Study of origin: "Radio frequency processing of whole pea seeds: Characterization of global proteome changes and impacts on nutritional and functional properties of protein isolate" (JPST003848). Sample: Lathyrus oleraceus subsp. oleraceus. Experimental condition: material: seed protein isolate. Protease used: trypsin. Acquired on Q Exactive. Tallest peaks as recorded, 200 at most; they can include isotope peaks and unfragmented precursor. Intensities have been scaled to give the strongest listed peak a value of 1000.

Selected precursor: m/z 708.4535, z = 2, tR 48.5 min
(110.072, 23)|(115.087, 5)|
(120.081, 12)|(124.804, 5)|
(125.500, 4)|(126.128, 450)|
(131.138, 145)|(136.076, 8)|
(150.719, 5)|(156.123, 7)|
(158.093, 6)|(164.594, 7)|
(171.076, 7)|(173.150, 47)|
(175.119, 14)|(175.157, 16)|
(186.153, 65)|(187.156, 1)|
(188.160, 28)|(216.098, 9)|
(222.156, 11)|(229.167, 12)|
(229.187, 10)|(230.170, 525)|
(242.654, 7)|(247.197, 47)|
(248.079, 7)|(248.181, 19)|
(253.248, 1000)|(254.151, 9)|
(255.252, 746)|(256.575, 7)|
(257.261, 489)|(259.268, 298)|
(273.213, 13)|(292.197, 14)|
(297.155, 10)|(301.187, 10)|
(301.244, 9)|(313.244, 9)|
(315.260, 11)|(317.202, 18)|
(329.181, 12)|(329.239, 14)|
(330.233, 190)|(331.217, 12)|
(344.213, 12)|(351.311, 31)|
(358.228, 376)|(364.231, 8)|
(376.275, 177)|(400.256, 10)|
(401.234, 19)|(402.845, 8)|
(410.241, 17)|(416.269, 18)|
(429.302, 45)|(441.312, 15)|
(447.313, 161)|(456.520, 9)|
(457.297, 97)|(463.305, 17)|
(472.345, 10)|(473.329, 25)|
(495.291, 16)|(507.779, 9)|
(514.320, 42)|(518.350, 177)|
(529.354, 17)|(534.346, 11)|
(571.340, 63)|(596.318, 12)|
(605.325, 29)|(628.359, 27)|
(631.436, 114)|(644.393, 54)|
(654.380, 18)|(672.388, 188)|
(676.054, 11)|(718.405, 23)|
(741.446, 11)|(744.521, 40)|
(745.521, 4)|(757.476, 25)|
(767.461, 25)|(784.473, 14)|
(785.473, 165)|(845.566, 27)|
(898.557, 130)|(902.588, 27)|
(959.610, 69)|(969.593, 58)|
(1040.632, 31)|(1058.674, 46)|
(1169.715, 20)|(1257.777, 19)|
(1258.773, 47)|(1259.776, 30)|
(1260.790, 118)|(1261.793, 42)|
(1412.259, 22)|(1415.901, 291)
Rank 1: (tmt)-QVGGTILAAK(tmt) (very strong, 99%)
Modifications: a TMT 6/10/11-plex tag on the N-terminus and a TMT 6/10/11-plex tag on K10; Calculated mass: 1414.8913 Da; Error: +0.8 ppm; Share of listed intensity explained: 50%; Backbone bonds with an ion: 9 of 9; Protein: histone deacetylase (KIW84_060565, A0A9D4W001); Position in protein: 134-143; Protein's organism: Pisum sativum; Observed mass: 1414.892 Da; Order taken from the database: none
Fragment annotation: 126.128 [reporter] | 131.138 [reporter] | 216.098 [internal GGT] | 230.170 [cleaved tag] | 329.181 [internal GGTI] | 330.233 [a1] | 358.228 [b1] | 376.275 [y1] | 429.302 [a2] | 447.313 [y2] | 457.297 [b2] | 514.320 [b3] | 518.350 [y3] | 571.340 [b4] | 631.436 [y4] | 644.393 [a5] | 654.380 [b5-H2O] | 672.388 [b5] | 744.521 [y5] | 745.521 [y5 isotope] | 757.476 [a6] | 767.461 [b6-H2O] | 785.473 [b6] | 845.566 [y6] | 898.557 [b7] | 902.588 [y7] | 959.610 [y8] | 969.593 [b8] | 1040.632 [b9] | 1058.674 [y9] | 1415.901 [parent]